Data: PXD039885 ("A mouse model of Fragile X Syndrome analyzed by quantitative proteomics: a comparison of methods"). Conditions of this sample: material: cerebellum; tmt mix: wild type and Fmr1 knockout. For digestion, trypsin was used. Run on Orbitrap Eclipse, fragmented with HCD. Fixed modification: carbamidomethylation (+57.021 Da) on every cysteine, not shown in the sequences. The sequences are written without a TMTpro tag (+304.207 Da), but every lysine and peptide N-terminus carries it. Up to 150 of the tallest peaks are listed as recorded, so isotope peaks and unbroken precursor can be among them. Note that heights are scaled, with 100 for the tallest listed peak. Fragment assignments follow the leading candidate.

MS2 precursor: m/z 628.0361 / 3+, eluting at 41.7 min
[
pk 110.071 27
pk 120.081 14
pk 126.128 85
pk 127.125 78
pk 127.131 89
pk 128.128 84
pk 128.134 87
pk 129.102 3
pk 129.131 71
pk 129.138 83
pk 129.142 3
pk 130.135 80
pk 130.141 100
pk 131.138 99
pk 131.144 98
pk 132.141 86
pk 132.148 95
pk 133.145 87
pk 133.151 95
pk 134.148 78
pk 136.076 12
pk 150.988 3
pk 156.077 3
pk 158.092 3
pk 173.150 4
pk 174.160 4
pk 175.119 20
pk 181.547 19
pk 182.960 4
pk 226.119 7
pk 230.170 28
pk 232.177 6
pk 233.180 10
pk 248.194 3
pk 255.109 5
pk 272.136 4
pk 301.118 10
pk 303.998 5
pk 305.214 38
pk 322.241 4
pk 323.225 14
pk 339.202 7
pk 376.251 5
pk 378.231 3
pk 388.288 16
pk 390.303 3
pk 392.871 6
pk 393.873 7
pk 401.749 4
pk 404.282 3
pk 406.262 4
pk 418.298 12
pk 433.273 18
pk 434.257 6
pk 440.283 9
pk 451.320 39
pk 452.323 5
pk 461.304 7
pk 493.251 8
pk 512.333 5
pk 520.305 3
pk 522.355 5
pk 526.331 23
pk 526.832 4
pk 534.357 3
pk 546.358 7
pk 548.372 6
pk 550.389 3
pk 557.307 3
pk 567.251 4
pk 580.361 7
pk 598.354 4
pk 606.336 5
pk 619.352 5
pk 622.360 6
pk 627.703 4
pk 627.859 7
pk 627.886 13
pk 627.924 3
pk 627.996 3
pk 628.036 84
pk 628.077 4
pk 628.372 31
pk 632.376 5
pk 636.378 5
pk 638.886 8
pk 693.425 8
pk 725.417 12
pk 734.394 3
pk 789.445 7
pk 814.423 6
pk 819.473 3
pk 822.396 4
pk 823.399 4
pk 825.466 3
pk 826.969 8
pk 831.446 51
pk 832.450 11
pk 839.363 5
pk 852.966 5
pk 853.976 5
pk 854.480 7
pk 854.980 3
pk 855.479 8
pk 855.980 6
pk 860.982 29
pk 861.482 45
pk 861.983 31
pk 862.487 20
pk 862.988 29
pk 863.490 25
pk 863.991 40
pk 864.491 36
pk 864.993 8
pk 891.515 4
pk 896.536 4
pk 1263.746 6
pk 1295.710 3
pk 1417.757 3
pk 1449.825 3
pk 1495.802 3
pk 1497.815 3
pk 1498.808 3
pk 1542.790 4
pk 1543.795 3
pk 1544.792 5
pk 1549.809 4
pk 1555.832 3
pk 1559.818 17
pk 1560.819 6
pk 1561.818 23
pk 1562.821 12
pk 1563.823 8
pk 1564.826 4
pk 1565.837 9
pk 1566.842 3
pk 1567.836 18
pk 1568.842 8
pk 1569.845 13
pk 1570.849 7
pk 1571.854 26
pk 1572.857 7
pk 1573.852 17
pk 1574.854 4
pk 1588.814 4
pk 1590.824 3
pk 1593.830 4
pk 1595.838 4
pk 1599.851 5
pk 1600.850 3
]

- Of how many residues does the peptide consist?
  The peptide is 10 residues long.

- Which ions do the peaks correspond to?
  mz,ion
130.141,reporter ion
131.138,reporter ion
131.144,reporter ion
133.151,reporter ion
132.148,reporter ion
127.131,reporter ion
133.145,reporter ion
128.134,reporter ion
132.141,reporter ion
126.128,reporter ion
628.036,parent+++
128.128,reporter ion
129.138,reporter ion
130.135,reporter ion
127.125,reporter ion
134.148,reporter ion
129.131,reporter ion
831.446,y_7+
305.214,intact tag
628.372,parent+++ isotope
526.331,b_3++
175.119,y_1+
433.273,b_1+
120.081,imm F
725.417,y_9++
832.450,y_7+ isotope
493.251,y_4+
638.886,b_5++
339.202,PQL internal
1263.746,y_8+
622.360,parent-NH3+++
814.423,y_7-NH3+
632.376,y_8++
619.352,b_2+
606.336,y_5+
272.136,y_2-NH3+
526.832,b_3++ isotope
734.394,y_6+
1449.825,y_9+
129.142,reporter ion
158.092,y_1-NH3+

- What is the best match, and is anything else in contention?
  QWKPQLGFNR - 99%

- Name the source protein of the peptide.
  5'-3' exoribonuclease 2 (Xrn2, Q9DBR1), residues 794 to 803.

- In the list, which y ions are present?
  y1, y4, y5, y6, y7, y8 and y9.